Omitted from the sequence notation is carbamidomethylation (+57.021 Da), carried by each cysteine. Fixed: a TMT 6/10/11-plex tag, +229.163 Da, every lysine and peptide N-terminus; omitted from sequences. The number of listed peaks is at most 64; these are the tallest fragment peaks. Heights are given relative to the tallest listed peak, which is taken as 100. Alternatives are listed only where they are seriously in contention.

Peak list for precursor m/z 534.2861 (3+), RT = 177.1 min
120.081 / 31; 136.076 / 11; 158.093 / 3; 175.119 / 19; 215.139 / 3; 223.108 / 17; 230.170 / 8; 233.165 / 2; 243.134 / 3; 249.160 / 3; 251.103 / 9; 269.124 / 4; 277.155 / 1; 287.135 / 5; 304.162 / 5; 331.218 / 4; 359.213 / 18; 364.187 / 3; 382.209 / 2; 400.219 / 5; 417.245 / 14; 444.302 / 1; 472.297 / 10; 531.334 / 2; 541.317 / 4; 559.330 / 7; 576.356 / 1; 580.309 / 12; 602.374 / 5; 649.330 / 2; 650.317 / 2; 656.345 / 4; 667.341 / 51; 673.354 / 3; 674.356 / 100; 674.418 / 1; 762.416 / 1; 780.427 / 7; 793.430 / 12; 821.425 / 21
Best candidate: ELSDFISYLQ[Deamidated]R 0.99
Modified residues: deamidation on Q10
Precursor mass error: +1.1 ppm
Backbone bonds with an ion: 10 of 10
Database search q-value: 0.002
From protein: Protein disulfide-isomerase A3 (PDIA3, P30101)
Protein positions: 472-482
Observed mass: 1599.836 Da
Order not shown by the fragments: none
Annotated peaks: y(1) = 175.119; y(2) = 304.162; y(3) = 417.245; y(4) = 580.309; y(5) = 667.341; y(6) = 780.427; b(1) = 359.213; b(2) = 472.297; b(3) = 559.330; b(4) = 674.356; b(5) = 821.425; y(1)-NH3 = 158.093; y(2)-NH3 = 287.135; y(3)-NH3 = 400.219; y(5)-H2O = 649.330; y(5)-NH3 = 650.317; y(6)-H2O = 762.416; b(3)-H2O = 541.317; b(4)-H2O = 656.345; a(1) = 331.218; a(2) = 444.302; a(3) = 531.334; a(5) = 793.430; int. LQ[Deamidated]-CO = 215.139; int. SY-CO = 223.108; int. LQ[Deamidated] = 243.134; int. YL-CO = 249.160; int. SY = 251.103; int. YL = 277.155; int. ISY = 364.187; imm(F) = 120.081; imm(Y) = 136.076; whole tag = 230.170

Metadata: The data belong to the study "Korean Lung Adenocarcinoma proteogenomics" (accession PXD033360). Derived from Homo sapiens. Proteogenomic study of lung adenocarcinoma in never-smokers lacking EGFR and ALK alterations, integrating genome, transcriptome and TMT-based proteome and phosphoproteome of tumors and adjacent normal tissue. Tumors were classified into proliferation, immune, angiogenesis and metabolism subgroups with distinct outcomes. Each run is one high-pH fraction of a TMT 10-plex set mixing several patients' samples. Sample conditions: material: lung tissue; clinical group: never-smoker lung adenocarcinoma without EGFR or ALK alteration; extract: tryptic peptides, high-pH reversed-phase fraction, global proteome; fraction: 20. Digested with trypsin. Mass spectrometer: Q Exactive. Fragmentation method: HCD.